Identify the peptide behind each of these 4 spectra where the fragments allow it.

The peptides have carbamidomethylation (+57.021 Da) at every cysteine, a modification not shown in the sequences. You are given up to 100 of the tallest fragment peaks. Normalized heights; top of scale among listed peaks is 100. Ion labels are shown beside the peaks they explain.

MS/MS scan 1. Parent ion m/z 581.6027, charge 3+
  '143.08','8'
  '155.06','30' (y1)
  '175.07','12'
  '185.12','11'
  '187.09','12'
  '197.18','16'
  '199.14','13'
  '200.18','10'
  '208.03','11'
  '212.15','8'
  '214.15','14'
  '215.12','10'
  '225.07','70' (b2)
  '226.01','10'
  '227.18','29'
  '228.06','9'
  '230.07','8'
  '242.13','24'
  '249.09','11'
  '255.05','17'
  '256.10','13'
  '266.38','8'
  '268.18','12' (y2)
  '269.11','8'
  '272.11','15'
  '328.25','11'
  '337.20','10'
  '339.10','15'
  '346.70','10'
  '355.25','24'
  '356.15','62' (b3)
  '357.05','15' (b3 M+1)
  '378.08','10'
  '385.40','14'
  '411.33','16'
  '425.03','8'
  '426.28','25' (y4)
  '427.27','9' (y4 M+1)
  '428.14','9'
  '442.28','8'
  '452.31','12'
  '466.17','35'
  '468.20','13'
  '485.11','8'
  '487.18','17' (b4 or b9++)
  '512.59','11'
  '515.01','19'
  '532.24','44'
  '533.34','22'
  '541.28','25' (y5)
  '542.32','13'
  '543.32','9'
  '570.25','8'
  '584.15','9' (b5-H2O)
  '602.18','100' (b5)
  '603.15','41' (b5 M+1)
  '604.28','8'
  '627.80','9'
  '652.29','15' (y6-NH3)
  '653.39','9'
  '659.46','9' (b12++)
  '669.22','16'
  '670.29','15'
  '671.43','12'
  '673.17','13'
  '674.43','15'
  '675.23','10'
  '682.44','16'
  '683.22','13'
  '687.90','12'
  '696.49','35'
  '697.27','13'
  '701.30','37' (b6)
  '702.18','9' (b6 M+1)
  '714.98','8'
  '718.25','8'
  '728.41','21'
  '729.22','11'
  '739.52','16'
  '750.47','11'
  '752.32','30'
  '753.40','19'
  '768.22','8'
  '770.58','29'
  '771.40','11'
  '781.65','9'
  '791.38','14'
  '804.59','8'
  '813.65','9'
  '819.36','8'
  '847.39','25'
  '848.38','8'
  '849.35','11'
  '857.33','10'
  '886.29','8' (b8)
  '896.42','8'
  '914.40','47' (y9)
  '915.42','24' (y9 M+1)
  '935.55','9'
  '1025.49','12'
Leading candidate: SHMMDVQGSTQDSAIK(+8.01) - very strong
Mods: a heavy SILAC label on K16; Share of listed intensity explained: 34%

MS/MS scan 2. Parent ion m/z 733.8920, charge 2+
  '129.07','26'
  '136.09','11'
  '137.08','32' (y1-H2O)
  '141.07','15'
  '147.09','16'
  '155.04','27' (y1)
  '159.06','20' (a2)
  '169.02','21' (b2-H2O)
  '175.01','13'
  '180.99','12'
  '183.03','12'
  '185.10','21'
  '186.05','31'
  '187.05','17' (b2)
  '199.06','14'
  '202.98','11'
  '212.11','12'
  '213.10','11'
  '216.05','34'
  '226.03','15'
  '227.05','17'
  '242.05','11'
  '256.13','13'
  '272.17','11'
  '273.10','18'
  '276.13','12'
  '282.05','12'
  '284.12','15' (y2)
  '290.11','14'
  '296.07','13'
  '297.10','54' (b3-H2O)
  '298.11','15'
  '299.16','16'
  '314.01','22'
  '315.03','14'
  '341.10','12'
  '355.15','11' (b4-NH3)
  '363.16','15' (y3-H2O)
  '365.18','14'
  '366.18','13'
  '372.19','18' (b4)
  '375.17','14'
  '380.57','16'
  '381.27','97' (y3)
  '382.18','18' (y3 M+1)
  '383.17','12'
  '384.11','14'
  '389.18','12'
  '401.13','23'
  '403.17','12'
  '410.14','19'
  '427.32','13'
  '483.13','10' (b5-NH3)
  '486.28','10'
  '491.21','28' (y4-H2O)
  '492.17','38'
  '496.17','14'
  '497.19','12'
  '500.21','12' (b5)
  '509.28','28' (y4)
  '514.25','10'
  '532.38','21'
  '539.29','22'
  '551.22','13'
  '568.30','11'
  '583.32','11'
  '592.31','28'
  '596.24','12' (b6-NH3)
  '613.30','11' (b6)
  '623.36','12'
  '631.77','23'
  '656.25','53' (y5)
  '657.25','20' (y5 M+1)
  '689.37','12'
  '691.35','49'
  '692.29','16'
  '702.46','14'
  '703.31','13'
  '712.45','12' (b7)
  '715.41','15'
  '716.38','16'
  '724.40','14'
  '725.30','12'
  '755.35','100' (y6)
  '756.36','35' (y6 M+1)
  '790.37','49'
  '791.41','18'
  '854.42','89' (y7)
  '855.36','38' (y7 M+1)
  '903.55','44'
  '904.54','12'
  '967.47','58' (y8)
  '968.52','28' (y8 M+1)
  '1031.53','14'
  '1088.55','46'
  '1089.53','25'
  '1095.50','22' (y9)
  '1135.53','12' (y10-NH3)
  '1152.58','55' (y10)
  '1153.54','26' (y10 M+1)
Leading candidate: VSQGQLVVM(+15.99)QPEK(+8.01) - very strong
Mods: oxidation on M9 and a heavy SILAC label on K13; Share of listed intensity explained: 45%

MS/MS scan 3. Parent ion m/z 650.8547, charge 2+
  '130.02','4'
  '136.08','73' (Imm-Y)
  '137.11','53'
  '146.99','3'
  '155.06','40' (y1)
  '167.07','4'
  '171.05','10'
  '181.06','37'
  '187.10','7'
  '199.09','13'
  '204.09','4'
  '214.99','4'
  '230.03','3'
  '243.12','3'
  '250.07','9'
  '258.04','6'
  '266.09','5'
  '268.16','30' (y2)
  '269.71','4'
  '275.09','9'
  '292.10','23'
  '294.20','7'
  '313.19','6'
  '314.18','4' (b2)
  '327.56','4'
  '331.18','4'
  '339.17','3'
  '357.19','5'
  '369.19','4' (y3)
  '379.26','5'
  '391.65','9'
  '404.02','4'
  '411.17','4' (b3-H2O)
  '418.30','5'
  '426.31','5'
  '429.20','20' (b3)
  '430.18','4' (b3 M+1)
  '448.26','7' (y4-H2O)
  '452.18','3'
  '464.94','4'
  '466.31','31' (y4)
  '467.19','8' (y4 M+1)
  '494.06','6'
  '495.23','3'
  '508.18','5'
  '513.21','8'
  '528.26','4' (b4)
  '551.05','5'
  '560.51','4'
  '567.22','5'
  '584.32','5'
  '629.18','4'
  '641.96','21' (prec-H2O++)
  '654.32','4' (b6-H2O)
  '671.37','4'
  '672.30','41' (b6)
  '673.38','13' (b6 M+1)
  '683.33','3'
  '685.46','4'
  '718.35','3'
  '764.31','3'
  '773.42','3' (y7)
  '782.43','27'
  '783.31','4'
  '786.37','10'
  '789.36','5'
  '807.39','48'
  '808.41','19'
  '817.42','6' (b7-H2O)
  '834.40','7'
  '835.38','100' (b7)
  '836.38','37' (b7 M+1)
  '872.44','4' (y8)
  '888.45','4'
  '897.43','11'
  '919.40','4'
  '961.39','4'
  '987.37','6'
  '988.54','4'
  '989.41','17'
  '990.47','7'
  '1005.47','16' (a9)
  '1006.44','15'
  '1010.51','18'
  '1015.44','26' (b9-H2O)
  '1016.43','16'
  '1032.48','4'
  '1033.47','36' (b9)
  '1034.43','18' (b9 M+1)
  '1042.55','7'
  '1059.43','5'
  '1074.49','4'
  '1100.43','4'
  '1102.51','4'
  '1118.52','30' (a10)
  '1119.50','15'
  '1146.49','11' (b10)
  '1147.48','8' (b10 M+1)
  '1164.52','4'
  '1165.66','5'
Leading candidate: R(+10.01)FDVSGYPTLK(+8.01) - weak / R(+10.01)FDVSGYPTIK(+8.01) - weak

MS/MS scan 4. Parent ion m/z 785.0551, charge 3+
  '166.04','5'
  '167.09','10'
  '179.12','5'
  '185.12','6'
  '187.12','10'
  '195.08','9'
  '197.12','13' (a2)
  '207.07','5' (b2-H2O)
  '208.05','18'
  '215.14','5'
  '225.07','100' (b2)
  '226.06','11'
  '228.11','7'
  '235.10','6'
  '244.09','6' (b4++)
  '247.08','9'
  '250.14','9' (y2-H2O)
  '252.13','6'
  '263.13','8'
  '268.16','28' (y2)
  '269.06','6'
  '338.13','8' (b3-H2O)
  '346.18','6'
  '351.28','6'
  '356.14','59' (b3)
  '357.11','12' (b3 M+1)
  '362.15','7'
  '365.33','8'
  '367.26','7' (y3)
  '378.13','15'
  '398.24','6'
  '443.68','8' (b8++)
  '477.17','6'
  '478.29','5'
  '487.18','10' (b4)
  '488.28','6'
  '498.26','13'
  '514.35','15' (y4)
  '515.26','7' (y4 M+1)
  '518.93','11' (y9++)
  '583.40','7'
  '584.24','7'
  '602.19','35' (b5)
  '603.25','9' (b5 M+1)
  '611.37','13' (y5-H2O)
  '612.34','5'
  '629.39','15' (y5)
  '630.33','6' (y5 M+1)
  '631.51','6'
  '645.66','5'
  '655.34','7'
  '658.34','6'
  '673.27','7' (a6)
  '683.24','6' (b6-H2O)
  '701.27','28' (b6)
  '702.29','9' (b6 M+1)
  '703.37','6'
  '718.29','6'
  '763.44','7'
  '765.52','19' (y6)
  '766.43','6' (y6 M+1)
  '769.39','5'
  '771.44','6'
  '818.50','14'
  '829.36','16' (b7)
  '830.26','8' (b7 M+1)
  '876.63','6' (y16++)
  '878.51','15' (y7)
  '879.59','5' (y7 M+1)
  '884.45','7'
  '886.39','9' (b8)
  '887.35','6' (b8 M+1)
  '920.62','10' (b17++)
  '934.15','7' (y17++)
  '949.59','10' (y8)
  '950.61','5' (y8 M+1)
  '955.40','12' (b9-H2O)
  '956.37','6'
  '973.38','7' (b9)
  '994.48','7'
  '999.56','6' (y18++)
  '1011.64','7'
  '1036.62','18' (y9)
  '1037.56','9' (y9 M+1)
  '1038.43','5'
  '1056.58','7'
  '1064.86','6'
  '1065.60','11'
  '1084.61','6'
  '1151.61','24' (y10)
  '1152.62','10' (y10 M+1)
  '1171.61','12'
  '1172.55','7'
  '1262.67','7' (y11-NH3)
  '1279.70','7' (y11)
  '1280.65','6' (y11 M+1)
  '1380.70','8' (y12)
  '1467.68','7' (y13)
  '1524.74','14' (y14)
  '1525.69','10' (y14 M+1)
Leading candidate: SHMMDVQGSTQDSAIK(+8.01)DFVLK(+8.01) - very strong
Mods: a heavy SILAC label on K16 and a heavy SILAC label on K21; Share of listed intensity explained: 65%

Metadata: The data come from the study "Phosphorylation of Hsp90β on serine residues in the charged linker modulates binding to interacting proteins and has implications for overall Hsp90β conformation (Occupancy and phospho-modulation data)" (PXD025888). Organism: Homo sapiens. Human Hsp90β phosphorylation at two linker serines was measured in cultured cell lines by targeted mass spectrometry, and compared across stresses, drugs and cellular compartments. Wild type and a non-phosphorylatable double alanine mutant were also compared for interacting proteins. The instrument was Orbitrap Fusion. MS2 resolution: low (0.5 m/z tolerance).